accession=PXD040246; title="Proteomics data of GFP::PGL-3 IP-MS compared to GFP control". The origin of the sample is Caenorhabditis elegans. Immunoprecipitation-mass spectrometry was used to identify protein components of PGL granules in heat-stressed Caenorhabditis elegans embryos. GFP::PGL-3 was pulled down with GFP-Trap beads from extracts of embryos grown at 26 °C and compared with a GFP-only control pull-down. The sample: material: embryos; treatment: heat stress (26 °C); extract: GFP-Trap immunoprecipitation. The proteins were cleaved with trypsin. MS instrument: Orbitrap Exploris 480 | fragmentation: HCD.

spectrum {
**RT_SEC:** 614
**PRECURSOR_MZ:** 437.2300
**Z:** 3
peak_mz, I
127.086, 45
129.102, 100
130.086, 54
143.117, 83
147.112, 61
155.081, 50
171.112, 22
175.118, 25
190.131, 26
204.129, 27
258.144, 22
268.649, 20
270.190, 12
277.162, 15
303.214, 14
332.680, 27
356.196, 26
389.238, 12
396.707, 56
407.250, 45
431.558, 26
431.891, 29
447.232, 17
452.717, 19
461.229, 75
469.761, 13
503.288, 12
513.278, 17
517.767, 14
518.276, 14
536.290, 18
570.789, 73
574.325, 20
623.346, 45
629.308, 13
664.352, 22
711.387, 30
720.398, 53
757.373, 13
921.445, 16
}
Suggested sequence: RIHEQQELEK [0.90]
Elemental formula: C55H92N18O19; Explained intensity: 58%; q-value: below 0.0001; Source protein: Nulp1-pending protein (CELE_K07A12.1, P90919); Neutral mass: 1308.668 Da
Ions assigned: 129.102 -> y_1-H2O; 461.229 -> b_7²⁺; 147.112 -> y_1; 396.707 -> b_6²⁺; 130.086 -> y_1-NH3; 127.086 -> b_2-NH3²⁺; 407.250 -> b_3; 431.891 -> prec-NH3³⁺ iso1; 332.680 -> b_5²⁺; 204.129 -> b_3²⁺; 431.558 -> prec-NH3³⁺; 258.144 -> y_2-H2O; 664.352 -> b_5; 268.649 -> b_4²⁺; 452.717 -> b_7-NH3²⁺; 536.290 -> b_4; 921.445 -> b_7; 517.767 -> b_8²⁺; 518.276 -> y_4; 629.308 -> y_5-NH3; 757.373 -> y_6-NH3; 389.238 -> y_3; 270.190 -> b_2